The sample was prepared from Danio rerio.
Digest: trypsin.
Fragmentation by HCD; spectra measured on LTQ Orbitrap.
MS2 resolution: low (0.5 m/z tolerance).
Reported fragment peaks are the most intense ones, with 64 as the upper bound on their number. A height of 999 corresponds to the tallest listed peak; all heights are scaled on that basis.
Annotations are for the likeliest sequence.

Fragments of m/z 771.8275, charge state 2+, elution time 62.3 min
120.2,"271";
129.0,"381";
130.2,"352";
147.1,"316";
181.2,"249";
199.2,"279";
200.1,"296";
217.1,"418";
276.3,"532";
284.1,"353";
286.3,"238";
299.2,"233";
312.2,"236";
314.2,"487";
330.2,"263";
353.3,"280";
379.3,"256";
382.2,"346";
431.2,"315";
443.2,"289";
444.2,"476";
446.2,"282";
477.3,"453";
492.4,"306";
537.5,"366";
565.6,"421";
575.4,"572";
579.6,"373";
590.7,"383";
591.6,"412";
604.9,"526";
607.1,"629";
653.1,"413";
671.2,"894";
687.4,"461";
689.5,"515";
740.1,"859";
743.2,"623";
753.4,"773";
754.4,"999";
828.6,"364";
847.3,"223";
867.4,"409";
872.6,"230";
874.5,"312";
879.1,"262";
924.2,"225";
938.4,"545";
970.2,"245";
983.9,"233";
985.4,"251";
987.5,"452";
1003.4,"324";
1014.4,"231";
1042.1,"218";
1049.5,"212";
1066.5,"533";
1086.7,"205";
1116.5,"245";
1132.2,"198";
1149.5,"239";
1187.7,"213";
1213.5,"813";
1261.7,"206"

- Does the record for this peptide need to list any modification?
  Yes, namely oxidation on M4 and oxidation on M7.

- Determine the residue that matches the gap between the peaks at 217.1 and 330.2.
  The gap amounts to 113.1; the matching residue is leucine or isoleucine (L/I) at residue mass 113.1.

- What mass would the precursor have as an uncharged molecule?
  1541.640 Da; that is (m/z − 1.00728) times 2.

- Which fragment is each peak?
  1213.5	y9
938.4	y7
1066.5	y8
276.3	y2
477.3	b4
217.1	b2
867.4	y6
129.0	y1-H2O
147.1	y1
199.2	b2-H2O
330.2	b3
312.2	b3-H2O
1049.5	y8-NH3

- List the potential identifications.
  DTIM(ox)QAM(ox)EEWEK
Confidence: 99%
Next best: none in contention

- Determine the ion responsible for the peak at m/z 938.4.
  The m/z 938.4 peak is y7, meaning the last 7 residues (AMEEWEK), charge 1+.

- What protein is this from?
  Apolipoprotein B-100 (apoba, A0A8N7T7N7), residues 4251 to 4262.

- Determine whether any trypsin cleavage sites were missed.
  None were missed.